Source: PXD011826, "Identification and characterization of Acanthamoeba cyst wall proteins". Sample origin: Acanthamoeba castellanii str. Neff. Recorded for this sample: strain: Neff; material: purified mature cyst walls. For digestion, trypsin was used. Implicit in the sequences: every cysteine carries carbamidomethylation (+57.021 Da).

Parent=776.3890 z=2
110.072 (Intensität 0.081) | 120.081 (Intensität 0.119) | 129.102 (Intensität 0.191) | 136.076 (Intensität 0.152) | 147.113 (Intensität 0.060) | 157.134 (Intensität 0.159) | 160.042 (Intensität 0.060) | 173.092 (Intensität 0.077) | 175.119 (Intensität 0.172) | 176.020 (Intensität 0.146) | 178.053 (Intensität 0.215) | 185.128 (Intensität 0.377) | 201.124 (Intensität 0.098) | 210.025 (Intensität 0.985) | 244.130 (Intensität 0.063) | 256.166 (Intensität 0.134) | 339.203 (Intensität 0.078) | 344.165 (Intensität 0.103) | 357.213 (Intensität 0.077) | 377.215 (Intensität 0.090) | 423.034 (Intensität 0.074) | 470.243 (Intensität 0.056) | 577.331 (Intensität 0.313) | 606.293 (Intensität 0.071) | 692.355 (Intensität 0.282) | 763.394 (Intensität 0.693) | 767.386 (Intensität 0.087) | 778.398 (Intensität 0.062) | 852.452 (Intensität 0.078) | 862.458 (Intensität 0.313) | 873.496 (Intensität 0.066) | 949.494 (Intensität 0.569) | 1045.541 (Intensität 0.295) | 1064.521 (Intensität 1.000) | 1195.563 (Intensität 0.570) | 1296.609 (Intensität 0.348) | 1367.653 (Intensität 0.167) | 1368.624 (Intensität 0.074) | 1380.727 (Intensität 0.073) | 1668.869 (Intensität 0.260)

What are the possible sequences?
LAATMDSVADSLTTR
Chance of being right: 99%

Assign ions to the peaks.
y10 = 1064.521, y7 = 763.394, y11 = 1195.563, y9 = 949.494, b2 = 185.128, y12 = 1296.609, y5 = 577.331, y8 = 862.458, y6 = 692.355, y1 = 175.119, y13 = 1367.653, a2 = 157.134, b3 = 256.166, internal-SL = 201.124, y3 = 377.215, parent-H2O²⁺ = 767.386, b4-H2O = 339.203, b4 = 357.213, internal-AT = 173.092, internal-AAT = 244.130, b5-H2O = 470.243